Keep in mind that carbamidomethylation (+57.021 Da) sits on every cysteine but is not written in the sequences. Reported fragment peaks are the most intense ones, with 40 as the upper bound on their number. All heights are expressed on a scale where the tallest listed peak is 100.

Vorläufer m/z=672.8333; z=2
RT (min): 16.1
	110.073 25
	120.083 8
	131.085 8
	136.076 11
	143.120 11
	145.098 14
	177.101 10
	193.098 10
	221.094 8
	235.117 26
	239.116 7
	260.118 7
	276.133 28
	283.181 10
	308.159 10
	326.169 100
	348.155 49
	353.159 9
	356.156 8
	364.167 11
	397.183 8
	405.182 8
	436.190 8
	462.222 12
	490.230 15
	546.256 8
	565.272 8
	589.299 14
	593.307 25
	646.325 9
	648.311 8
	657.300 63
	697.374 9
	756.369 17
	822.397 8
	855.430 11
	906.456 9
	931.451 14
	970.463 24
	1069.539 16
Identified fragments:
y5+ 657.300
y6+ +V 756.369
y7+ +V 855.430
y8+ +D 970.463
y9+ +V 1069.539
b3+ +GFA 276.133
b5+ +VD 490.230
b6+ +V 589.299
y3-H2O+ 405.182
y5-CH4SO+ 593.307
a2+ 177.101
imm. H 110.073
imm. F 120.083
Leading candidate: GFAVDVVPHEM(+15.99)K
Confidence: high, 90%
Modifications: oxidation on M11
Elemental formula: C60H93N15O18S
Precursor error: -1.7 ppm
Intensity explained: 40%
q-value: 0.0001

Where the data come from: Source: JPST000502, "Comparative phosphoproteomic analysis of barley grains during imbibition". Experimental condition: organism: Hordeum vulgare; strain: Golden Promise; material: embryo; extract: phosphopeptide enrichment (HAMMOC, titania). Proteins were proteolysed with trypsin. Tandem mass spectra were obtained on TripleTOF 5600.